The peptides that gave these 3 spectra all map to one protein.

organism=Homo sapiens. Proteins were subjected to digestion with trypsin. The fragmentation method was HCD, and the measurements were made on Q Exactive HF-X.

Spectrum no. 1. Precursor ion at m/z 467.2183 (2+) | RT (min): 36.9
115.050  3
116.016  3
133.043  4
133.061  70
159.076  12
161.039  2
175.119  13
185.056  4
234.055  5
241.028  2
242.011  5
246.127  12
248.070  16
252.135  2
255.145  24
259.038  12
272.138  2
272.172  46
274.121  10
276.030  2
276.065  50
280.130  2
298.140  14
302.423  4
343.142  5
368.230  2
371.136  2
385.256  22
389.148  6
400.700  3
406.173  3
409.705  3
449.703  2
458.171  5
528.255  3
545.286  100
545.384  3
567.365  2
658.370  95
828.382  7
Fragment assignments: y_1 175.119, y_2 272.172, y_3 385.256, y_4 545.286, y_5 658.370, y_6++ 409.705, b_2 276.065, b_3 389.148, y_2-NH3 255.145, y_3-NH3 368.230, y_4-NH3 528.255, b_3-H2O 371.136, a_2 248.070, internal C[Carbamidomethyl]L-CO 246.127, internal C[Carbamidomethyl]L 274.121, immonium C(cam) 133.043
Peptide matches:
  DC[Carbamidomethyl]LC[Carbamidomethyl]IPR: 99%

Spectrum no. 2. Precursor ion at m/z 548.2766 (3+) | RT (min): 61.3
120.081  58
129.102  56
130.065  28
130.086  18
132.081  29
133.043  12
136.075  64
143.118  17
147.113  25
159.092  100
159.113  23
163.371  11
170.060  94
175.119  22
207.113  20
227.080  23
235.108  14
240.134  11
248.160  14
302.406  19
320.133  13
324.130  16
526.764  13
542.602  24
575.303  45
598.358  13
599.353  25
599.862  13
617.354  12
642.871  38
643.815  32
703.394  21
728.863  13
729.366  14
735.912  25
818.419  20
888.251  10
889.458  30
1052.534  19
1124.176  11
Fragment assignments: y_1 147.113, y_2 248.160, y_5 575.303, y_6 703.394, y_7 818.419, y_8 889.458, y_9 1052.534, y_9++ 526.764, y_11++ 643.815, y_13++ 728.863, y_1-H2O 129.102, y_1-NH3 130.086, p-NH3+++ 542.602, internal SF-CO 207.113, internal SF 235.108, immonium F 120.081, immonium Y 136.075, immonium W 159.092, y_13++ 13C 729.366
Peptide matches:
  WGLSFYADKPETTK: 99%

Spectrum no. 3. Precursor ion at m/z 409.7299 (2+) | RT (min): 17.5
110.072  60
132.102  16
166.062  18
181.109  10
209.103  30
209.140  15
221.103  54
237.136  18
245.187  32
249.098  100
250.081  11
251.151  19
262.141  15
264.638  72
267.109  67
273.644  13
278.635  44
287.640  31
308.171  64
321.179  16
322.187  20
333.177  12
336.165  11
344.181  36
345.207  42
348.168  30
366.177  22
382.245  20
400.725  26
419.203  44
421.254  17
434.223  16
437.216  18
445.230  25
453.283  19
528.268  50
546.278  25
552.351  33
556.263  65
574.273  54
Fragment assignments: y_1 132.102, y_2 245.187, y_3 382.245, y_4 453.283, y_5 552.351, y_6++ 345.207, b_2 267.109, b_3 366.177, b_4 437.216, b_5 574.273, b_5++ 287.640, b_6++ 344.181, b_2-H2O 249.098, b_3-H2O 348.168, b_4-H2O 419.203, b_5-H2O 556.263, b_5-H2O++ 278.635, a_5 546.278, p-H2O++ 400.725, internal AH-CO 181.109, internal AH 209.103, internal HV-CO 209.140, internal HV 237.136, internal HL 251.151, internal HVA 308.171, internal AHL 322.187, internal VAHL 421.254, internal HVAH 445.230, immonium H 110.072
Peptide matches:
  EHVAHLL: 99%

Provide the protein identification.
Alpha-1-acid glycoprotein 2 (ORM2, P19652).

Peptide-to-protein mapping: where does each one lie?
EHVAHLL (114-120), WGLSFYADKPETTK (140-153), DCLCIPR (164-170).

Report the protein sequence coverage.
14% of the sequence (28 out of 201 residues).